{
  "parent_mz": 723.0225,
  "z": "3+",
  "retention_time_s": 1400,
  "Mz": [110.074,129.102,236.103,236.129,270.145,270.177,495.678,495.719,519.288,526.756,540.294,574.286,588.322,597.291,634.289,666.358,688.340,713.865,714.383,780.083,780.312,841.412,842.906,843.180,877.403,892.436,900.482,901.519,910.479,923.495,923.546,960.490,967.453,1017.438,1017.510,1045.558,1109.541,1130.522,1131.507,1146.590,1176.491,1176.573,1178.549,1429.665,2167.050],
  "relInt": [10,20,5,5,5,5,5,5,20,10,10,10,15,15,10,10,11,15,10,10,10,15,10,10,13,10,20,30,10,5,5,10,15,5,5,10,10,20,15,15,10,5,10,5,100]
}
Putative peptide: ERFPSAVLHYEDFGVSTGR, highly likely, 90%
Modifications: none
Monoisotopic mass: 2166.0494 Da
Error: -1.7 ppm
Share of listed intensity explained: 36%
Cleavages seen: 5 of 18
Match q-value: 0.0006
Precursor neutral mass: 2166.046 Da
Annotated peaks:
| m/z | ion |
|---|---|
| 110.07 | H immonium |
| 519.29 | y5 |
| 634.29 | y11^2 |
| 688.34 | b6 |
| 900.48 | b8 |
| 967.45 | y9 |
| 1130.52 | y10 |
| 2167.05 | precursor |

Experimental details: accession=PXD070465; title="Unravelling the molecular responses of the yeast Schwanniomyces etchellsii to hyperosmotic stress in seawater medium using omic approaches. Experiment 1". Sample details: organism: Schwanniomyces etchellsii; strain: CECT 11406; material: yeast cells. The digestion used trypsin. Source instrument: TripleTOF 6600+.